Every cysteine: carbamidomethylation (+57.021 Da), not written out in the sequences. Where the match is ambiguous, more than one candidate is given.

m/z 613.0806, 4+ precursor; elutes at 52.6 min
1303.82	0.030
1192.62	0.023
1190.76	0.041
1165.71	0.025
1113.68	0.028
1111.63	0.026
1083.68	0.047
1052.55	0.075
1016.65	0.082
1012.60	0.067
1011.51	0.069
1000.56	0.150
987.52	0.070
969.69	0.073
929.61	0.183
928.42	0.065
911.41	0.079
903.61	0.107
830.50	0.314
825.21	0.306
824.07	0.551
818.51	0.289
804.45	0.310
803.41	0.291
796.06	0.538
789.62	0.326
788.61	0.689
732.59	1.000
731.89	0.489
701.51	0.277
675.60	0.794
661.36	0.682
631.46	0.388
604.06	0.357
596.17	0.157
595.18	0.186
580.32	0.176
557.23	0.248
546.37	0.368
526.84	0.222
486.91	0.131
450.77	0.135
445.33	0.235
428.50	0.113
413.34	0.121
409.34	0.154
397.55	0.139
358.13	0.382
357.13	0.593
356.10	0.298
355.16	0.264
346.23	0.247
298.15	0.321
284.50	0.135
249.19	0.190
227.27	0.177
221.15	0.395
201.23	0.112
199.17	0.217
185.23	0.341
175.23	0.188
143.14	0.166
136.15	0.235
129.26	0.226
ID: SGKPIASICHGQLILAAADTVNGR
Estimated probability: 0.99
Lower-ranked matches: none
Modified residues: only the fixed ones | Formula: C104H177N33O33S | Bond coverage: 10 of 23 | Measured neutral mass: 2448.293 Da
Assigned peaks:
m/z 675.60: b13^2
m/z 788.61: b15^2
m/z 661.36: y6
m/z 824.07: b16^2
m/z 731.89: b14^2
m/z 546.37: y5
m/z 604.06: y17^3
m/z 803.41: y8
m/z 346.23: y3
m/z 445.33: y4
m/z 175.23: y1
m/z 450.77: b13^3
m/z 1052.55: b21^2
m/z 987.52: y10
m/z 1083.68: y11-NH3

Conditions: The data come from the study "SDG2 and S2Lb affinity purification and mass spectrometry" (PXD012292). The analysed material came from Arabidopsis thaliana. Experimental condition: material: seedlings; time: 10 days old. Protease for the digest: trypsin. Spectrometer: Orbitrap Fusion. MS2 resolution: low (0.5 m/z tolerance).